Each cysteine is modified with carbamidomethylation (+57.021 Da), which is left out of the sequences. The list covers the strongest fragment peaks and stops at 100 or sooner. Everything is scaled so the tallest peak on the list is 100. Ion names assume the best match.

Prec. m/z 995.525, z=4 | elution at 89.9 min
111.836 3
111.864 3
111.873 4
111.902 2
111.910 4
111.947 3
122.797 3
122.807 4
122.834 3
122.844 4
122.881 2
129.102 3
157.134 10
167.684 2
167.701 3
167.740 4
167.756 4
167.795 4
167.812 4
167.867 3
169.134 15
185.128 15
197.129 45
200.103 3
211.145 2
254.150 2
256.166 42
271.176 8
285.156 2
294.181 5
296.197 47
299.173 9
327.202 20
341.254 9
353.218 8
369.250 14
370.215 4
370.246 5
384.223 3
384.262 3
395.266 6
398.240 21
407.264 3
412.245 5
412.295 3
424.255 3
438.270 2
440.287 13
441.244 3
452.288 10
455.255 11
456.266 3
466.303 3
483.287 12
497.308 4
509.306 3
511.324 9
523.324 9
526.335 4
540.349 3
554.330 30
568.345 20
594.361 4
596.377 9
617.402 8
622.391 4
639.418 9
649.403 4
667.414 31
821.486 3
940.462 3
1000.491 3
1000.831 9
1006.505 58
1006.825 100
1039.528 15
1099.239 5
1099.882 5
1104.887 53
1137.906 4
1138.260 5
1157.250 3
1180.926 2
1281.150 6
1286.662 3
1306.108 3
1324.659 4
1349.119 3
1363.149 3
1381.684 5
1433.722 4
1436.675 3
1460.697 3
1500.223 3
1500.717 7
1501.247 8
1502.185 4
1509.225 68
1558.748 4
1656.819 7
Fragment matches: y2 +FK 294.181; y3 +I 407.264; y5 +PI 617.402; y7 +GF 821.486; y11 1286.662; y12 +F 1433.722; y22^2 1281.150; y23^2 +S 1324.659; y24^2 +N 1381.684; y26^2 +GT 1460.697; y27^2 +P 1509.225; y27^3 1006.505; y28^2 +V 1558.748; y28^3 1039.528; y30^2 +PV 1656.819; y30^3 1104.887; y31^3 +V 1137.906; b2 +AI 185.128; b3 +A 256.166; b4 +I 369.250; b5 +A 440.287; b6 +A 511.324; b7 +G 568.345; b8 +V 667.414; y1-18 129.102; y27-18^2 1500.223; y27-17^2 1500.717; b8-18 649.403; a2 157.134; a4 341.254; a5 412.295; a7 540.349; a8 639.418; int(VP-28) 169.134; int(VP) 197.129; int(AAG) 200.103; int(PI) 211.145; int(GVP) 254.150; int(VPV) 296.197; int(AAGV) 299.173; int(AIAA) 327.202; int(GVPV) 353.218; int(VPVV) 395.266
Match: AIAIAAGVPVVPGTNSPINSLHEAHEFSNTYGFPIIFK
Probability correct: 99%
Elemental formula: C185H280N46O52
Source protein: Pyruvate carboxylase, mitochondrial (Pc, P52873)
Protein positions: 157-194
Species: Rattus norvegicus

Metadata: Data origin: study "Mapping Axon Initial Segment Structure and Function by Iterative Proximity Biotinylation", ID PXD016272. Species sampled: Rattus norvegicus. Recorded for this sample: strain: Sprague-Dawley; material: primary hippocampal neurons; extract: streptavidin pull-down of biotinylated proteins. Protease: trypsin. Dissociation method: HCD.